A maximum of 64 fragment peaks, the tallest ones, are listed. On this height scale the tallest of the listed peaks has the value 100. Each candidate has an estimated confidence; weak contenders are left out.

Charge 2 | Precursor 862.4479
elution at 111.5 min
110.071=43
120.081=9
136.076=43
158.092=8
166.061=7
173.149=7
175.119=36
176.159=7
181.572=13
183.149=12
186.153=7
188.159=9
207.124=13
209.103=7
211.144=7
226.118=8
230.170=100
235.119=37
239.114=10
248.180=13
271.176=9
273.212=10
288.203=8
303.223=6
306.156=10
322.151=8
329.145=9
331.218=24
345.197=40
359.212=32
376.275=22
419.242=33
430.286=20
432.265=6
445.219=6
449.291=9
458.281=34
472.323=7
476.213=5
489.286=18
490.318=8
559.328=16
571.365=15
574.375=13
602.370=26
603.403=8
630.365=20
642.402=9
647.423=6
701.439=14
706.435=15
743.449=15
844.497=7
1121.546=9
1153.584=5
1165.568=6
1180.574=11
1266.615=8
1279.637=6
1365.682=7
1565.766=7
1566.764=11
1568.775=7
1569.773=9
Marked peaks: 175.119 -> y1 +R, 288.203 -> y2 +L, 419.242 -> y3 +M, 1165.568 -> y10, 1266.615 -> y11 +T, 1365.682 -> y12 +V, 359.212 -> b1 +(tmt)-E, 458.281 -> b2 +V, 559.328 -> b3 +T, 630.365 -> b4 +A, 743.449 -> b5 +L, 844.497 -> b6 +T, 158.092 -> y1-NH3, 271.176 -> y2-NH3, 331.218 -> a1, 430.286 -> a2, 602.370 -> a4, 230.170 -> intact tag
Top hit: (tmt)-EVTALTSQMDMLR
Match confidence: 0.99
Could also be: n/a
Error: -2.0 ppm
Intensity explained: 42%
Bond coverage: 9 of 12
Precursor neutral mass: 1722.881 Da
Further peaks fit a co-eluting peptide: (tmt)-DIIAC(cam)GFDINK(tmt) (2+), giving 376.275 -> y1, 490.318 -> y2, 571.365 -> b3, 603.403 -> y3, 642.402 -> b4, 1121.546 -> b8, 1153.584 -> y8

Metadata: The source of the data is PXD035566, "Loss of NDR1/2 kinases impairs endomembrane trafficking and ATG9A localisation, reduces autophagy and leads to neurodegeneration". The sample material stems from Mus musculus. Proteolysis was carried out with trypsin. Mass spectrometer: Orbitrap Eclipse. Fragmentation method: HCD.